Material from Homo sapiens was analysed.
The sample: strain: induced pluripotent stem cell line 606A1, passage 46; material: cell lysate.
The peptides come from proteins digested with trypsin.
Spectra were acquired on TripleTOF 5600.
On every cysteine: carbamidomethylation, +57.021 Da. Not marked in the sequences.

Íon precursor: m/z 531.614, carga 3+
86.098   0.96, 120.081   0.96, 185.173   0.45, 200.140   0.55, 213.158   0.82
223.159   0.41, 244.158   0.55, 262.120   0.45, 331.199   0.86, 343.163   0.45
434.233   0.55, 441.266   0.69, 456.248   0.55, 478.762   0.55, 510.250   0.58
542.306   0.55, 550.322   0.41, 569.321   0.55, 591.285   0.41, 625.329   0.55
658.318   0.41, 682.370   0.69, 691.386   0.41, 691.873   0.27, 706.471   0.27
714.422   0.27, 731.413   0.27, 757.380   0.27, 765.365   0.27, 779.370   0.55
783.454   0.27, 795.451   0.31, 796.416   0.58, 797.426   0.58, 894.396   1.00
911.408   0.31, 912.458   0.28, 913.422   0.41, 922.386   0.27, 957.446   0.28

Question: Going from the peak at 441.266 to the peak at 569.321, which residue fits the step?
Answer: Spacing 128.055 -> glutamine (Q), residue mass 128.059.

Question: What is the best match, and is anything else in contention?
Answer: LVIDQIDNGFFSPK
Confidence in the match: confident, 99%

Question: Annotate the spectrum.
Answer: 86.098 -> imm. L/I | 120.081 -> imm. F | 213.158 -> b2 | 331.199 -> y3 | 441.266 -> b4 | 569.321 -> b5 | 625.329 -> y5 | 779.370 -> y7-NH3 | 797.426 -> b7 | 894.396 -> y8-NH3 | 911.408 -> y8

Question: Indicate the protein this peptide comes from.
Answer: Glycogen phosphorylase, liver form (PYGL, P06737), residues 741 to 754.

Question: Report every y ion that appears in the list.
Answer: y3, y5 and y8.